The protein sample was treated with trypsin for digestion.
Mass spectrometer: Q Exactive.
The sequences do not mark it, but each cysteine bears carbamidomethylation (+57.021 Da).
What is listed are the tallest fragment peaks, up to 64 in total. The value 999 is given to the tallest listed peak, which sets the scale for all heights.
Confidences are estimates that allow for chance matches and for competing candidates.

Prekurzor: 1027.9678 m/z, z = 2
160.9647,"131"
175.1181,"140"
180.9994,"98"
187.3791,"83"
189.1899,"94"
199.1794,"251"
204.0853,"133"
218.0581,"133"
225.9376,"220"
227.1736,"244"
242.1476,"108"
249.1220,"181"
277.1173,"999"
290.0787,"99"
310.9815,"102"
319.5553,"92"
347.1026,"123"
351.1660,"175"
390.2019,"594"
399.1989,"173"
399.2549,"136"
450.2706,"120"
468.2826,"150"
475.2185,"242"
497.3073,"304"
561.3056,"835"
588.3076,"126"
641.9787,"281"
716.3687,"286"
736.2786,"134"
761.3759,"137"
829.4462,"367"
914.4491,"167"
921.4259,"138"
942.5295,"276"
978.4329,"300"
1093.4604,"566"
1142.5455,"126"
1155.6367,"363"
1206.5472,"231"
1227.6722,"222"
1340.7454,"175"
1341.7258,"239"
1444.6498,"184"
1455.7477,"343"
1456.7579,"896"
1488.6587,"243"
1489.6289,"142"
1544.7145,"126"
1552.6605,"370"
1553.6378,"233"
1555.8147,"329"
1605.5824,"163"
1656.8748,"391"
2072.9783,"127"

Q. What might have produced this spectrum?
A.
* FELLGCELN(deam)GCAEPLGM(ox)K (near certain)

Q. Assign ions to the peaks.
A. a2 = 249.1220; b2 = 277.1173; internal-GCE = 347.1026; y3 = 351.1660; b3 = 390.2019; y5-64 = 497.3073; y5 = 561.3056; y7 = 761.3759; y8 = 921.4259; y9 = 978.4329; y10 = 1093.4604; y11-64 = 1142.5455; y11 = 1206.5472; y14 = 1552.6605